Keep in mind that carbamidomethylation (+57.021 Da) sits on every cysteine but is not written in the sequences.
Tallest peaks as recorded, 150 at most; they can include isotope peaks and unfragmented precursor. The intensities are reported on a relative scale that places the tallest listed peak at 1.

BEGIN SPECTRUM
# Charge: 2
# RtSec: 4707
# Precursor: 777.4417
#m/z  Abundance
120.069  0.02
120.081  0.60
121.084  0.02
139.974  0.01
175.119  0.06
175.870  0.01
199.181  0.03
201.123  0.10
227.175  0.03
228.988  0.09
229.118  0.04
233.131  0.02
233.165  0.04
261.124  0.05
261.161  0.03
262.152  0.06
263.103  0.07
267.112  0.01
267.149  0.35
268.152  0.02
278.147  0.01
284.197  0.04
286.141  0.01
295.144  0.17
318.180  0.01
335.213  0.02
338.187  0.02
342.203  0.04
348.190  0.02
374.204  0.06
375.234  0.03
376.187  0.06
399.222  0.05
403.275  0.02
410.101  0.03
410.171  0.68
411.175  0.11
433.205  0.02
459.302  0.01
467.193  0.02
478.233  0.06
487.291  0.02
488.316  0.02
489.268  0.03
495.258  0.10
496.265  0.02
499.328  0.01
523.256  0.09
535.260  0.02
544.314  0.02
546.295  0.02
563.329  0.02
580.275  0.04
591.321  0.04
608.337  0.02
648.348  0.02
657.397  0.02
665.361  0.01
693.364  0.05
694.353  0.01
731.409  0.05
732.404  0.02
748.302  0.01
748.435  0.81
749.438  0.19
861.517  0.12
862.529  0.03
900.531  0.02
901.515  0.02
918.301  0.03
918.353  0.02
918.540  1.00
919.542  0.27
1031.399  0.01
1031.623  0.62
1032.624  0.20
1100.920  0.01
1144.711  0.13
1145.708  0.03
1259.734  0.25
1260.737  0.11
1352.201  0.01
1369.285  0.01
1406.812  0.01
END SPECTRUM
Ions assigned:
120.081 → F immonium
121.084 → F immonium M+1
175.119 → y1
199.181 → internal IL-CO
201.123 → internal IS
227.175 → internal IL
229.118 → internal DI
261.124 → internal PY
262.152 → y2
263.103 → internal FD
267.149 → a2
268.152 → a2 M+1
284.197 → internal ILG
295.144 → b2
342.203 → internal DIL
375.234 → y3
376.187 → internal FDI
399.222 → internal DILG
410.171 → b3
411.175 → b3 M+1
487.291 → internal IPYL
488.316 → y4
489.268 → internal FDIL
495.258 → a4
496.265 → a4 M+1
523.256 → b4
665.361 → a6
693.364 → b6
731.409 → y6-NH3
748.435 → y6
749.438 → y6 M+1
861.517 → y7
900.531 → y8-H2O
901.515 → y8-NH3
918.540 → y8
919.542 → y8 M+1
1031.623 → y9
1032.624 → y9 M+1
1144.711 → y10
1145.708 → y10 M+1
1259.734 → y11
1260.737 → y11 M+1
1406.812 → y12
Candidate: FFDILGIPYLISR - secure, 99%
Molecular formula: C77H116N16O18
Precursor mass error: +2.2 ppm
Matched intensity: 88%
Backbone bonds with an ion: 11 of 12
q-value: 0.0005
Measured neutral mass: 1552.869 Da
Stretches of unproven order: P8-Y9

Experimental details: The protease here was trypsin. Peptides were fragmented with HCD and the spectra were recorded on Orbitrap Exploris 480.